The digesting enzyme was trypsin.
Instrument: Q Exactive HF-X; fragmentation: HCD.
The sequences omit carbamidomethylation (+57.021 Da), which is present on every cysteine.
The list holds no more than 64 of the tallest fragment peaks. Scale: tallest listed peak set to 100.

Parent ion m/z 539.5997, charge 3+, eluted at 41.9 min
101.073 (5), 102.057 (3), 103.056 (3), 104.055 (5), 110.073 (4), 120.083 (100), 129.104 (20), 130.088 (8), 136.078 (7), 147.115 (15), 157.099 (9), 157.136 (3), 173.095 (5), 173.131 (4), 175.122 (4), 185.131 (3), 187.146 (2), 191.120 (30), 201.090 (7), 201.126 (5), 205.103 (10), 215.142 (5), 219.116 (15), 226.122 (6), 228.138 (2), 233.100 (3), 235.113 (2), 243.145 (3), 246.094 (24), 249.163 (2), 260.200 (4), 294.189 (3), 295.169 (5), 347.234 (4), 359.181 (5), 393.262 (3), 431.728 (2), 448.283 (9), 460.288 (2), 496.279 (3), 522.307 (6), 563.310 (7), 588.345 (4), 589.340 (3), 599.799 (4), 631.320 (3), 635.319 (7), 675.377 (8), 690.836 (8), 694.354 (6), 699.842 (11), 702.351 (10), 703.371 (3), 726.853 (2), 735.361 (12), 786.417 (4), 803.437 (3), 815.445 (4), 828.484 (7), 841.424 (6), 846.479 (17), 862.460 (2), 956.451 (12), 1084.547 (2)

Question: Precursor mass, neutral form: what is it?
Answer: With 1.00728 as the proton mass, (m/z − 1.00728) × 3 = 1615.777 Da.

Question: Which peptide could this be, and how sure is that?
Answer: FAEANKDFMDTSIK (confidence 99%)

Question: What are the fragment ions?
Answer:
mz,ion
147.115,y1
260.200,y2
347.234,y3
448.283,y4
563.310,y5
694.354,y6
841.424,y7
956.451,y8
1084.547,y9
599.799,y10++
635.319,y11++
699.842,y12++
735.361,y13++
219.116,b2
129.104,y1-H2O
130.088,y1-NH3
690.836,y12-H2O++
726.853,y13-NH3++
191.120,a2
173.095,internal AE-CO
173.131,internal SI-CO
201.090,internal AE
201.126,internal SI
102.057,immonium E
104.055,immonium M
120.083,immonium F

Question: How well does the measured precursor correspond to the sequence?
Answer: m/z (calc) = 539.5923; error = +13.6 ppm.

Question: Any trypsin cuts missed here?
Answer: Missed sites: 1, after K6.

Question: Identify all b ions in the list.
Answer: b2.